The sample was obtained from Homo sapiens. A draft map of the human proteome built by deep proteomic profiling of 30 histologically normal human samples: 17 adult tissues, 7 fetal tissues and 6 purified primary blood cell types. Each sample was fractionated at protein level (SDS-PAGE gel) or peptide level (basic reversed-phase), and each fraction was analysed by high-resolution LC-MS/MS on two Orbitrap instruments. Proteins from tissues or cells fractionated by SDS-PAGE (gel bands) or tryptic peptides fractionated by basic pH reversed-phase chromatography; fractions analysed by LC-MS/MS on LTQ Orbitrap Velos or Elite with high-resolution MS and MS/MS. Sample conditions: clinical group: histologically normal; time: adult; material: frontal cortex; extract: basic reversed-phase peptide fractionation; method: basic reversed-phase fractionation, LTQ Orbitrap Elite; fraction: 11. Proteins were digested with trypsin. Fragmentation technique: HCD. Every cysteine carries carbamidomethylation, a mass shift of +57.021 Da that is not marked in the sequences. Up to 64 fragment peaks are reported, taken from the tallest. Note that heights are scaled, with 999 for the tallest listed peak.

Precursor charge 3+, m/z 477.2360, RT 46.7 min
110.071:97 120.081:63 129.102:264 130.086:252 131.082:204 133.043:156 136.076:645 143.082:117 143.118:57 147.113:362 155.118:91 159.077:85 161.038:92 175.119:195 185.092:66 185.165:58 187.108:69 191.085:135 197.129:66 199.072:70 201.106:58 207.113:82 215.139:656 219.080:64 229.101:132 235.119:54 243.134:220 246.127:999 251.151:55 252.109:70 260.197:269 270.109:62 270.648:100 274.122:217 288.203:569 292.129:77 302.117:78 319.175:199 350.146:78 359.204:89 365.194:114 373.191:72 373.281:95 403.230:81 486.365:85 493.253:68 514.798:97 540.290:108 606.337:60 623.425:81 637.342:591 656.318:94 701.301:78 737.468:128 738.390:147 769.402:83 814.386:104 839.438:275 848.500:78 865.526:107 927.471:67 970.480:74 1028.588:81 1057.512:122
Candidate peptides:
1) CLVSMTTPHDIR	99%
Monoisotopic mass: 1428.6854 Da; Matched intensity: 40%; Cleavages seen: 10 of 11; Source protein: WD repeat and FYVE domain-containing protein 3 (WDFY3, Q8IZQ1); Location: 1024-1035; Observed mass: 1428.686 Da
Fragment ions:
Imm-H	110.07
a1	133.04
y1	175.12
a2	246.13
y4^2	270.65
b2	274.12
y2	288.20
y5^2	319.18
int. PHD	350.15
b3	373.19
y3	403.23
y4	540.29
y5	637.34
y6	738.39
y7	839.44
y8	970.48
y9	1057.51